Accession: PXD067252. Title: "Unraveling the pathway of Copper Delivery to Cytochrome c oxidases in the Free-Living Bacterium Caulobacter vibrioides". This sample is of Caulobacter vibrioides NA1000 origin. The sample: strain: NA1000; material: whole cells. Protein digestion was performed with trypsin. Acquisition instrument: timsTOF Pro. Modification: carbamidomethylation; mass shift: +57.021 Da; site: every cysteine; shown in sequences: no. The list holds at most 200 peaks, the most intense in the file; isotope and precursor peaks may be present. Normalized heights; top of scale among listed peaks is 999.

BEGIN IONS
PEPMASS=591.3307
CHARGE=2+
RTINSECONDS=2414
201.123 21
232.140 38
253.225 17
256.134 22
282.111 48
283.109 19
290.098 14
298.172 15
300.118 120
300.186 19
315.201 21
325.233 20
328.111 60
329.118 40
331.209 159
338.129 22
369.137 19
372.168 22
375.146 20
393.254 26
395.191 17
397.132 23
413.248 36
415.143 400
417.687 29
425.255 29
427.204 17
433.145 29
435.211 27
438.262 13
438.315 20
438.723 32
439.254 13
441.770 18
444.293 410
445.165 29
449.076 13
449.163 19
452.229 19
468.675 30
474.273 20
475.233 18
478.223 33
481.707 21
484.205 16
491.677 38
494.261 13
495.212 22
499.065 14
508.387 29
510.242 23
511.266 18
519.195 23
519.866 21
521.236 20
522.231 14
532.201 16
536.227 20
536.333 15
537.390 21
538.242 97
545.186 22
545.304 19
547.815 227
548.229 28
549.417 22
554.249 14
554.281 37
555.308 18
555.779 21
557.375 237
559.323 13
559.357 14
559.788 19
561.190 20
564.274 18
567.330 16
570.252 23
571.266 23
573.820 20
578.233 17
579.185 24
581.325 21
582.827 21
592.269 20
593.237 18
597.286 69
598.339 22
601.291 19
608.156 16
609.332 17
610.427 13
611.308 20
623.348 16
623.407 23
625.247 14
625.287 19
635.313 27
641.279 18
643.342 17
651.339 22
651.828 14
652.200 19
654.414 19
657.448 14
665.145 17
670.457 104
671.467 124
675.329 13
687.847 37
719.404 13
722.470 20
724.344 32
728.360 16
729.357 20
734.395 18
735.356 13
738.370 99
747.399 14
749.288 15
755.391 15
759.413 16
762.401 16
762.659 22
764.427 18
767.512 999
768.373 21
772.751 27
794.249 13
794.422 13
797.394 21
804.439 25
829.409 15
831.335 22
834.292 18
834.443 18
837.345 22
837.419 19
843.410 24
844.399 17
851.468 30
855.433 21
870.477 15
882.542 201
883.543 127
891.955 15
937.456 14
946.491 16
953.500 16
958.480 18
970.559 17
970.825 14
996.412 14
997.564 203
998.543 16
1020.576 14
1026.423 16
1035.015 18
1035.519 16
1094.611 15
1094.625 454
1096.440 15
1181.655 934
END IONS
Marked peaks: 767.512 [y7], 1181.655 [parent], 1094.625 [y10], 444.293 [y4], 415.143 [b4], 557.375 [y5], 547.815 [y10^2+], 997.564 [y9], 882.542 [y8], 331.209 [y3], 883.543 [y8 isotope], 300.118 [b3], 670.457 [y6], 738.370 [b7], 597.286 [a6], 328.111 [PDD internal], 282.111 [b3-H2O], 232.140 [y2], 397.132 [b4-H2O], 582.827 [parent-NH3^2+], 625.287 [b6], 441.770 [y8^2+], 439.254 [DPLI internal]
Sequence: SPDDPLILVGR
ID confidence: 0.99
Other possibilities: none
Modified residues: none | Calculated mass: 1180.6452 Da | Mass error: +1.4 ppm | Bonds covered: 9 of 10 | Species: Caulobacter vibrioides | Termini: one end was not made by the enzyme | Order taken from the database: G10-R11